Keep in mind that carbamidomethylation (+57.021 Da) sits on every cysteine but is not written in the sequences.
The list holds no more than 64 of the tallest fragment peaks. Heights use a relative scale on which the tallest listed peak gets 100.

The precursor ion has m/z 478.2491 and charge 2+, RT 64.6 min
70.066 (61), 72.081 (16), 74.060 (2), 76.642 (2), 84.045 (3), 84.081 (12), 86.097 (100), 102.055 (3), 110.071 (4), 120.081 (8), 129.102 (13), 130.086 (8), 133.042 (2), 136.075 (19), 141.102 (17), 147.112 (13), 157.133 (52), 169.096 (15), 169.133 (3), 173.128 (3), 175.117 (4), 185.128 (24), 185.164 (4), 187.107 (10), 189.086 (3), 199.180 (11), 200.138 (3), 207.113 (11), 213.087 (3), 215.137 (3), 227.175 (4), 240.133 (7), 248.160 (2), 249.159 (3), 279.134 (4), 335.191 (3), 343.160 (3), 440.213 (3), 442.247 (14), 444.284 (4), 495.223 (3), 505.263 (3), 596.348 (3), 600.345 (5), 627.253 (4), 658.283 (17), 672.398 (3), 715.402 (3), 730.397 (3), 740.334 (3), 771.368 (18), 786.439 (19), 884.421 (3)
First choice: ALLYCSTK
Reliability: high
Chemical formula: C42H70N10O13S
Theoretical neutral mass: 954.4845 Da
Share of listed intensity explained: 55%
Cleavages seen: 6 of 7
Residues the ladder does not order: A1-L2
What each peak is: 147.112 = y1 | 248.160 = y2 | 335.191 = y3 | 495.223 = y4 | 658.283 = y5 | 771.368 = y6 | 185.128 = b2 | 129.102 = y1-H2O | 130.086 = y1-NH3 | 157.133 = a2 | 189.086 = ST internal | 199.180 = LL-CO internal | 227.175 = LL internal | 74.060 = immonium T | 84.081 = immonium K-NH3 | 86.097 = immonium L/I | 133.042 = immonium C(cam) | 136.075 = immonium Y

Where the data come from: Experimental condition: organism: Thalassiosira pseudonana; strain: CCMP1335; material: whole cells; treatment: zinc added (no cobalt); time: log phase; medium: EDTA-buffered trace metal seawater medium. The enzyme used for digestion was trypsin. Data were collected on Q Exactive.